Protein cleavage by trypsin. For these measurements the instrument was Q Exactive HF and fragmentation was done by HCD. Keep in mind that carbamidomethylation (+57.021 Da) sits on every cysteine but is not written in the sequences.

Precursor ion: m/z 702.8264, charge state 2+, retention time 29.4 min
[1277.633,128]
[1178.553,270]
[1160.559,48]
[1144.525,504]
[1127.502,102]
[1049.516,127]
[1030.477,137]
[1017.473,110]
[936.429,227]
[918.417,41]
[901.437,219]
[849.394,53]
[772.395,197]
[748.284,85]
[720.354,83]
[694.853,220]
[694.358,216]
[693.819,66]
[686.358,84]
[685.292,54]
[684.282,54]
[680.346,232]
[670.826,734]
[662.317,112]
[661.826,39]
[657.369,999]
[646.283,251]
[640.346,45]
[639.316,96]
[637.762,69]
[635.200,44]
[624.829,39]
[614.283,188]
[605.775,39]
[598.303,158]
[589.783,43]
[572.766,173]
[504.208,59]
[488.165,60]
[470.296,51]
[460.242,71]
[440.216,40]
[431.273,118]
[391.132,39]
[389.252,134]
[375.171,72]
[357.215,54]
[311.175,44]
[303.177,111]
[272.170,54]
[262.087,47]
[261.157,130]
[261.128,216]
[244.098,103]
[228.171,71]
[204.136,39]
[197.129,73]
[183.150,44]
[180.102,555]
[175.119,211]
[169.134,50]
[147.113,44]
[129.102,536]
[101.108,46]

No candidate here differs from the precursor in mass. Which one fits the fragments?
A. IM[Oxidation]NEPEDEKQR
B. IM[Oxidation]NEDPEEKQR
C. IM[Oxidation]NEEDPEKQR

Result: C, IM[Oxidation]NEEDPEKQR.

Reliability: 99%
Marked peaks:
* 175.119 = y1
* 303.177 = y2
* 431.273 = y3
* 657.369 = y5
* 772.395 = y6
* 901.437 = y7
* 1030.477 = y8
* 1144.525 = y9
* 572.766 = y9^2
* 646.283 = y10^2
* 261.128 = b2
* 375.171 = b3
* 504.208 = b4
* 748.284 = b6
* 640.346 = y5-NH3
* 1127.502 = y9-NH3
* 614.283 = y10-CH4SO^2
* 197.129 = b2-CH4SO
* 440.216 = b4-CH4SO
* 684.282 = b6-CH4SO
* 670.826 = p-CH4SO^2
* 693.819 = p-H2O^2
* 488.165 = internal-NEED
* 101.108 = K immonium